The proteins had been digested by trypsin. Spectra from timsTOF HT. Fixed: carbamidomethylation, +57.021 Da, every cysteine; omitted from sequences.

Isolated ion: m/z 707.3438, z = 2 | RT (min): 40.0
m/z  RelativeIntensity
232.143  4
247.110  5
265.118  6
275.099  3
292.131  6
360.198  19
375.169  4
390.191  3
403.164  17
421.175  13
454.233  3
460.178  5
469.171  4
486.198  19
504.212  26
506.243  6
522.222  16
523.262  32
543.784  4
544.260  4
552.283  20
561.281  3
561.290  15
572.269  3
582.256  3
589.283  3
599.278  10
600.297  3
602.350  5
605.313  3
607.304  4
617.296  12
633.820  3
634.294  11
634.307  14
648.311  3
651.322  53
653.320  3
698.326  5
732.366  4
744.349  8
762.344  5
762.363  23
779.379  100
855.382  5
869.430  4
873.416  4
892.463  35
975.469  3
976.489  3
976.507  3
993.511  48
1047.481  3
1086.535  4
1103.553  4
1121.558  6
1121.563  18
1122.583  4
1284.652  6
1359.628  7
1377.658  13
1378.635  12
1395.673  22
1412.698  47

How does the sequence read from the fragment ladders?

Precursor (2+) at m/z 707.3438: neutral mass 1412.673 Da.

y ladder, starting at 19.018 for water plus a proton, read from the C-terminus:
y2 232.143: +213.125 = perhaps G + R, or N + V (order unknown)
y3 360.198: +128.055 = Q
y4 523.262: +163.064 = Y
y5 651.322: +128.060 = Q
y6 779.379: +128.057 = Q
y7 892.463: +113.084 = L/I
y8 993.511: +101.048 = T
y9 1121.563: +128.052 = Q
From the last y ion to the whole peptide (MH+): 292.12 = perhaps E + Y (order unknown)

Start at 1.007 (a proton) and follow the b series from the N-terminus:
b? 421.175: +420.168 = a gap (residues unknown)
b? 522.222: +101.047 = T

Sequence with mass gaps: [gap 292.12]QTLQQYQ[gap 213.125]. L is written for L/I.

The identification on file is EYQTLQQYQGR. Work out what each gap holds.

292.12 Da is EY, whose residues add up to 292.106.
213.125 Da is GR, whose residues add up to 213.123.
Peptide mass: 1412.668 Da (calculated).

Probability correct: 0.99
Identified fragments:
y2: 232.143
y3: 360.198
y4: 523.262
y5: 651.322
y6: 779.379
y6^2: 390.191
y7: 892.463
y8: 993.511
y9: 1121.563
y9^2: 561.290
y10: 1284.652
b3: 421.175
b4: 522.222
y4-17: 506.243
y5-17: 634.294
y6-17: 762.344
y8-17: 976.489
y9-18: 1103.553
y9-18^2: 552.283
y10-18^2: 633.820
y10-17^2: 634.307
b2-18: 275.099
b3-18: 403.164
b4-18: 504.212
b5-18: 617.296
b7-18: 873.416
a2: 265.118
precursor-18^2: 698.326
internal YQ: 292.131